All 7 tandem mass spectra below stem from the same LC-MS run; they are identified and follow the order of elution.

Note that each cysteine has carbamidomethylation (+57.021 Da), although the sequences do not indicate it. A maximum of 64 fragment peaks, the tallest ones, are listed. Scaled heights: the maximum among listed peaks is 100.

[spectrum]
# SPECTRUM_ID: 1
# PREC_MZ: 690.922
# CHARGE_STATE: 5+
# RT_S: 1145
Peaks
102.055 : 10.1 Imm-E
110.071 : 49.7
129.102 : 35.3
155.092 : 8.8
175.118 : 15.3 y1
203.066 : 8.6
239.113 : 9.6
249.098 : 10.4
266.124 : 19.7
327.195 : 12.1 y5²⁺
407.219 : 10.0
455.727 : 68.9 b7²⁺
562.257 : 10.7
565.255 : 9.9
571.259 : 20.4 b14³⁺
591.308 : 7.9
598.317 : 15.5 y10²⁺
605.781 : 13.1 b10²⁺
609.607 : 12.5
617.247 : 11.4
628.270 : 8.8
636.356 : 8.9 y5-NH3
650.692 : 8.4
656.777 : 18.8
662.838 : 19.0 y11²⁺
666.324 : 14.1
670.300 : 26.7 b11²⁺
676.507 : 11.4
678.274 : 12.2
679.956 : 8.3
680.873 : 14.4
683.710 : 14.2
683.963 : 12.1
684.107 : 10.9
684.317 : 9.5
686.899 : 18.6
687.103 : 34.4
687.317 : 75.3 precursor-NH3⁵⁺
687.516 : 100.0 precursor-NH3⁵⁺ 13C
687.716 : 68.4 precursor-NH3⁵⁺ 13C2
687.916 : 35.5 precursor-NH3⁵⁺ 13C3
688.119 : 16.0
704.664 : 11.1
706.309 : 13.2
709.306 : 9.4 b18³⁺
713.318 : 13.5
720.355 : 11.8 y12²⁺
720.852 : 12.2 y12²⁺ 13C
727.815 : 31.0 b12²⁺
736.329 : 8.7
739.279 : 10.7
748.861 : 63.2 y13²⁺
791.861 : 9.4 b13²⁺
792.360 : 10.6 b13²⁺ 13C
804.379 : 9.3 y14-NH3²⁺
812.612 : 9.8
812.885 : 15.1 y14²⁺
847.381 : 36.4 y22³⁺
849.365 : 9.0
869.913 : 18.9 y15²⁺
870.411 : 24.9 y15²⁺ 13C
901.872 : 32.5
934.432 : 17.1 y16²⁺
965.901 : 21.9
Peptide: QRQPREDGNEEDKENQGDETQGQQPPQRR isolated at M+1 (prob. 90%)
Elemental formula: C135H217N51O56

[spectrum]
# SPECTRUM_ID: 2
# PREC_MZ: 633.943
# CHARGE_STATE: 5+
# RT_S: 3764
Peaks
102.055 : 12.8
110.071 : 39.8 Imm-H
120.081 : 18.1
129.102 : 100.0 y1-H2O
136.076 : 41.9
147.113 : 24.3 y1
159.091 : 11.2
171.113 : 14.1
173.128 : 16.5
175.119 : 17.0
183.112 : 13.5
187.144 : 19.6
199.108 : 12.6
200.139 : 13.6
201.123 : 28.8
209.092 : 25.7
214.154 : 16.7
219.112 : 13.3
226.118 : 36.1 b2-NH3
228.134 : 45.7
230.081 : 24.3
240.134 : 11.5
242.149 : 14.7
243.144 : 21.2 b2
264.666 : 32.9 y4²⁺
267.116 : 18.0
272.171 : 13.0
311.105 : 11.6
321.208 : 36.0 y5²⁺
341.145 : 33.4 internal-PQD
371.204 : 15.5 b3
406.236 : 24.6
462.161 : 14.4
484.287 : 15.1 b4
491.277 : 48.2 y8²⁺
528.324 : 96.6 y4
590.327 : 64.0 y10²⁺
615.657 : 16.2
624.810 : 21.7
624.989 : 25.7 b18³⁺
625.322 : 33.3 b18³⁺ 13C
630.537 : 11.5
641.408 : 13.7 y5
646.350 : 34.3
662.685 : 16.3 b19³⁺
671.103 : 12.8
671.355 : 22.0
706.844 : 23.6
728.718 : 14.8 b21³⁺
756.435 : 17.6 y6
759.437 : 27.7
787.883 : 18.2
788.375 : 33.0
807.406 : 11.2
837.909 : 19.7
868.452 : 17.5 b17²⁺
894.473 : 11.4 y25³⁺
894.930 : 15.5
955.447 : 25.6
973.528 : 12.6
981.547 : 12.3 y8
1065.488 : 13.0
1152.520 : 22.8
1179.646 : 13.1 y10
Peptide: NKQLPSAGPDKNLVTGDHIPTPQDLPQRK isolated at M+1 (prob. 90%)
Elemental formula: C137H226N42O44

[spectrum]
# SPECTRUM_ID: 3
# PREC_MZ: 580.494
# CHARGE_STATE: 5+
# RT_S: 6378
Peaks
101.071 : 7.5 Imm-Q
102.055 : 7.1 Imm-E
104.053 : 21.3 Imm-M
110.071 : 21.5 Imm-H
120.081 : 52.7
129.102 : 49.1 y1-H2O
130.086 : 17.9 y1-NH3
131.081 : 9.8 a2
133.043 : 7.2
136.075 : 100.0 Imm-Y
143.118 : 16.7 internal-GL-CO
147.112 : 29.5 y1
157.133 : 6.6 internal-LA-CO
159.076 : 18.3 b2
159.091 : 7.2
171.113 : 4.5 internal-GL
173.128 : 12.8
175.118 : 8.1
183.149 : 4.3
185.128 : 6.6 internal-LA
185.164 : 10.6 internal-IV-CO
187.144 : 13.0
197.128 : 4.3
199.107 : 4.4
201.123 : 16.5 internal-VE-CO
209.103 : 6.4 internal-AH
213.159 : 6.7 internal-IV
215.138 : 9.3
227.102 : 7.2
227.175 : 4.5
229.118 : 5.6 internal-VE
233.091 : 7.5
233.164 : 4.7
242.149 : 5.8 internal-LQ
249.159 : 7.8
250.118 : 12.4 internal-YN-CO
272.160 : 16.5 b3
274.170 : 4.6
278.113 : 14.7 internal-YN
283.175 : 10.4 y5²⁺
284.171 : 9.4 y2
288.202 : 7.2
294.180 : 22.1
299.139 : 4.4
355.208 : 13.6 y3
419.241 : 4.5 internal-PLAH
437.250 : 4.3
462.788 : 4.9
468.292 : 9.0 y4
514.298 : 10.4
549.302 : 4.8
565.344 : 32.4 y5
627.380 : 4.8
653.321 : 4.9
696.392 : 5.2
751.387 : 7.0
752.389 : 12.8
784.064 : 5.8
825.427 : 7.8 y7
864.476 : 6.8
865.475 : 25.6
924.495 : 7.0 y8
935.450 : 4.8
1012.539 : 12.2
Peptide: TGLYNYYDDEKEKLQIVEMPLAHK isolated at M+1 (prob. 90%)
Elemental formula: C131H201N31O41S

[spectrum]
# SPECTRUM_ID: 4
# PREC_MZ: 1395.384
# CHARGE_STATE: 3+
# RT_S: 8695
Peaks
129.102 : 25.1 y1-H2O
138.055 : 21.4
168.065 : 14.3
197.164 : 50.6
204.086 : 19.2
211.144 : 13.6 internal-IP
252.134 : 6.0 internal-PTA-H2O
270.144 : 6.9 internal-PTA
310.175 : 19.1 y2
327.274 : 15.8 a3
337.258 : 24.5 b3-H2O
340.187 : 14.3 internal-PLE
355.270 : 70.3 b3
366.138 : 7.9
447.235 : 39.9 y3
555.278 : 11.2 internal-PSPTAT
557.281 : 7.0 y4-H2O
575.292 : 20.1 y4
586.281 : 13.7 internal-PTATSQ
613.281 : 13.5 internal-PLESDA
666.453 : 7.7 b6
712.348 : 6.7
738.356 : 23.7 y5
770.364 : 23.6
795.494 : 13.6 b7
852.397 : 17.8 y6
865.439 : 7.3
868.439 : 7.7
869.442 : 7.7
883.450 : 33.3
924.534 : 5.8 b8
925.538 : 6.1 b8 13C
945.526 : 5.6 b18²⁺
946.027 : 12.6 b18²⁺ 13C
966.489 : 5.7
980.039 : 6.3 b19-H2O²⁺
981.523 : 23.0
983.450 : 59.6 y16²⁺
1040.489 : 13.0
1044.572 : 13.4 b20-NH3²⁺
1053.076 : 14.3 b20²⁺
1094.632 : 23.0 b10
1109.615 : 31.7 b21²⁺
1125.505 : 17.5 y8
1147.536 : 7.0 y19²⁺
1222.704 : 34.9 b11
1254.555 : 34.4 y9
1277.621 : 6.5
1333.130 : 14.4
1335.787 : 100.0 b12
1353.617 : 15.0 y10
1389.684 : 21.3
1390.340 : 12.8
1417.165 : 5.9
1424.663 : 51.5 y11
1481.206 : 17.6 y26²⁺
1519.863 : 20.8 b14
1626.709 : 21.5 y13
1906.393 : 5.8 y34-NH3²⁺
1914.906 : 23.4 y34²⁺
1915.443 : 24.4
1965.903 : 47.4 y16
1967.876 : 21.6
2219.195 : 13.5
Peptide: KIIPTLEEGLQLPSPTATSQLPLESDAVECLNYQHYK isolated at M+1 (prob. 90%)
Elemental formula: C186H296N46O61S

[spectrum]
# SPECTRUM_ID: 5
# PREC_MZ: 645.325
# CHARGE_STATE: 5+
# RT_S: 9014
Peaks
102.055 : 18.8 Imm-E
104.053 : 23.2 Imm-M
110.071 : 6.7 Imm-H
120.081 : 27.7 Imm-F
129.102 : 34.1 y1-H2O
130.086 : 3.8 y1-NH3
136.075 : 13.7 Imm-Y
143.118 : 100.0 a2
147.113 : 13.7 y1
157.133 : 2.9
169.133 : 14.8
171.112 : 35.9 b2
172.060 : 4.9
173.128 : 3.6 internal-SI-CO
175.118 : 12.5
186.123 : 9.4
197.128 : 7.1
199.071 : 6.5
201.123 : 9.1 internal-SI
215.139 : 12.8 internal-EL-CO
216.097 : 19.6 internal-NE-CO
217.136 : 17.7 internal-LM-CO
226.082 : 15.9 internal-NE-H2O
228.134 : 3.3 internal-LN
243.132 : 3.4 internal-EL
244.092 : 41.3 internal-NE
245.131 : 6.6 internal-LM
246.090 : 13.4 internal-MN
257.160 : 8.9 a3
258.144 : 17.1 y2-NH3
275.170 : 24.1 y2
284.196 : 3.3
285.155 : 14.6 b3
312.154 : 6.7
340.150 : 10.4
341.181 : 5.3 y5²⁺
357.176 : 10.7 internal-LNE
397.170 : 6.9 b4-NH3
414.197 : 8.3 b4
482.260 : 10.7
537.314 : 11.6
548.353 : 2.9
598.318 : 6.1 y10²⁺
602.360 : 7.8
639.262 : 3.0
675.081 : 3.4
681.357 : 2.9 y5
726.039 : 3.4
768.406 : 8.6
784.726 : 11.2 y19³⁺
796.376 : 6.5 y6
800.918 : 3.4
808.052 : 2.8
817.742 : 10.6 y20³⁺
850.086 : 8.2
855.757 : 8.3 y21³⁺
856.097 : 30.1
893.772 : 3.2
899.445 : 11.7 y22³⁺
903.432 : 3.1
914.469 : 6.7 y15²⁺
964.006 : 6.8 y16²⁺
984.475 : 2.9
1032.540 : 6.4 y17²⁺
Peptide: GLNELMNVCQHVLDKFEASIKDYKDQK (prob. 99%)
Elemental formula: C140H224N38O45S2

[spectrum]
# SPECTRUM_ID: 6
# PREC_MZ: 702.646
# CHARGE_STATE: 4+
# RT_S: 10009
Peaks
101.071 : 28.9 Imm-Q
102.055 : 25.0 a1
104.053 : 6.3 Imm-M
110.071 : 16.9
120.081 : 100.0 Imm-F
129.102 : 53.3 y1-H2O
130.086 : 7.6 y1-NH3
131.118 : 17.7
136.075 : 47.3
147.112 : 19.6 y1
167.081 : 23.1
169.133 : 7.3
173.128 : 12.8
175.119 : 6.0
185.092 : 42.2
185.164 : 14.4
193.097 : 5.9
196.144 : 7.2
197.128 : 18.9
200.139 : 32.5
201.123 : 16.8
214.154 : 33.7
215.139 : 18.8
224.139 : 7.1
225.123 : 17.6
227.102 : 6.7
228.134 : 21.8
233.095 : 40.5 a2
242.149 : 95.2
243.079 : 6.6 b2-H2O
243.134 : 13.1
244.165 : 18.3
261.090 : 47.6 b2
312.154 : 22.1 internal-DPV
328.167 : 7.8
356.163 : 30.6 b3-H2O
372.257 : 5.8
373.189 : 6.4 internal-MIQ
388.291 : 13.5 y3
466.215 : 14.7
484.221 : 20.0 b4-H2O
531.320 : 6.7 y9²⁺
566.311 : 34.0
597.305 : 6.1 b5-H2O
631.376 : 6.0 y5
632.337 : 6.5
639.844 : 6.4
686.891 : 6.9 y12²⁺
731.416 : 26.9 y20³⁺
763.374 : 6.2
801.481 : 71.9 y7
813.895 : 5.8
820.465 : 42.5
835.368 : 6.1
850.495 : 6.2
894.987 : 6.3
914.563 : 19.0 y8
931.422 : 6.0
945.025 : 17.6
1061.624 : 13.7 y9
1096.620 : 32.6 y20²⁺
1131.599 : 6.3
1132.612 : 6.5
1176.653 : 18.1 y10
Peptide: EMIQLPGARPILDPVDFLGLQDKIK isolated at M+1 (prob. 90%)
Elemental formula: C128H212N32O36S

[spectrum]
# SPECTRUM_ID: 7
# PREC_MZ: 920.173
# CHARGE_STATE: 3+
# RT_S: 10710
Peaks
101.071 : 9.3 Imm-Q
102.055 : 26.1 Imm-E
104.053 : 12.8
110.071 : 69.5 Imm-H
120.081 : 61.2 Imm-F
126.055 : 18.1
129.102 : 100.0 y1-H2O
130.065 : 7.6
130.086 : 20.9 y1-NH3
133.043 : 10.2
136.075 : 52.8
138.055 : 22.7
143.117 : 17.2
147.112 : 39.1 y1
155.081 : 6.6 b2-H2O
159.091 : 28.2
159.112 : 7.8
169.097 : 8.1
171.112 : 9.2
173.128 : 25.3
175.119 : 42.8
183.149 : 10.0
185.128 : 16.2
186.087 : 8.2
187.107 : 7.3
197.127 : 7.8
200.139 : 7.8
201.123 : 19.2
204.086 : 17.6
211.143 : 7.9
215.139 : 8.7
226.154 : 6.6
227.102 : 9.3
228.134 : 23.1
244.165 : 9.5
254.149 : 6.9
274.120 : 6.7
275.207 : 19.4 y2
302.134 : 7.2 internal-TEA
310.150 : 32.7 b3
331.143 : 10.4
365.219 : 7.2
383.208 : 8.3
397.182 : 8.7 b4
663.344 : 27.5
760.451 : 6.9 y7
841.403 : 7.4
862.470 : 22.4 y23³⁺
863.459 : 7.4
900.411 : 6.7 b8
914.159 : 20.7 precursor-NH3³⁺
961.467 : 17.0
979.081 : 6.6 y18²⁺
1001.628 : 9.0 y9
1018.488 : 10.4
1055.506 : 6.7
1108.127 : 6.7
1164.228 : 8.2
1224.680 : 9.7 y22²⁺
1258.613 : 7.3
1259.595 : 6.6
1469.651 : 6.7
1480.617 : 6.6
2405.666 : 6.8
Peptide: TAHSFEQVLTDITEAIKLETGVVKK isolated at M+1 (prob. 90%)
Elemental formula: C123H205N31O40

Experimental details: The sample is from Homo sapiens. Peptides were produced with trypsin as the protease. The method of fragmentation was HCD.